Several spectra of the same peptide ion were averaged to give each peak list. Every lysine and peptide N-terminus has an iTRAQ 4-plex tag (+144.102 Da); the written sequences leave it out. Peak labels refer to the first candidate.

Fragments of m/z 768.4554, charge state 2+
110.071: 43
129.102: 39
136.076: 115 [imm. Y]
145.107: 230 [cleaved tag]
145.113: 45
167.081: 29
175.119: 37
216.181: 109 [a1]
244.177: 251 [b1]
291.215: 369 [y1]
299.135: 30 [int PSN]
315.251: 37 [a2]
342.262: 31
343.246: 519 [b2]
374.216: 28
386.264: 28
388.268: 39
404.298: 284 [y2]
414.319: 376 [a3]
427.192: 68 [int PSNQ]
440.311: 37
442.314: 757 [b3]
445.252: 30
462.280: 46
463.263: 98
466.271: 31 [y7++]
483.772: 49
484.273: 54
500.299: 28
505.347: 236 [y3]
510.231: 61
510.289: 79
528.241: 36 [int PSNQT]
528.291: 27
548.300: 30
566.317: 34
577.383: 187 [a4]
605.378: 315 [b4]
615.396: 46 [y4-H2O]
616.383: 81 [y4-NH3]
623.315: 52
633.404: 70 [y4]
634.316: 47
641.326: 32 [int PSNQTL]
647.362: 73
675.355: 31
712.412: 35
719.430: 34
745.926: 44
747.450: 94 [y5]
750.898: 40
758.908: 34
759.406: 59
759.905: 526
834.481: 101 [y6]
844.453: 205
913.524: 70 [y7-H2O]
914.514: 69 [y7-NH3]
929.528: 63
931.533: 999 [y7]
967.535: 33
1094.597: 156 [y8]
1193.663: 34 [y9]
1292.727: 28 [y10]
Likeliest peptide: VVVYPSNQTLK
Probability: 0.99
Molecular formula: C65[13C]6H118N16[15N]2O19; Order taken from the database: none

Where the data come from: This sample is of Plasmodium falciparum origin. MS/MS fragmentation: HCD.